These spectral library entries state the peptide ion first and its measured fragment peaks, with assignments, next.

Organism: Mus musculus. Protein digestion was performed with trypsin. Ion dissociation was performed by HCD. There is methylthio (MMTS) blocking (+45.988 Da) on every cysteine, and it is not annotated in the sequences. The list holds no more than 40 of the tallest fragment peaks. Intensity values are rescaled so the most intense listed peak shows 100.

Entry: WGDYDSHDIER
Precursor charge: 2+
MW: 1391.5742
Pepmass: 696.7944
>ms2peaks
159.092:31 "W immonium"
170.060:6
175.119:14 "y1"
186.087:4
215.139:11 "internal IE-CO"
227.082:5
243.134:5 "internal IE"
244.107:4 "b2"
304.162:5 "y2"
342.109:13
359.135:12 "b3"
378.199:6
378.685:5 "y6++"
417.246:14 "y3"
436.198:4 "y7++"
493.224:6
517.730:11 "y8++"
532.273:14 "y4"
564.263:8
575.244:12 "y9++"
594.749:3 "y10-H2O++"
603.754:24 "y10++"
620.199:4
631.257:4
633.790:4
669.331:15 "y5"
679.275:10
687.312:10
688.281:100 "precursor-NH3++"
691.322:12
756.363:29 "y6"
871.390:27 "y7"
959.317:6
968.406:6
976.344:4 "b8"
1034.453:19 "y8"
1149.479:15 "y9"
1201.443:4
1206.500:34 "y10"
1373.624:4
P(correct): 99%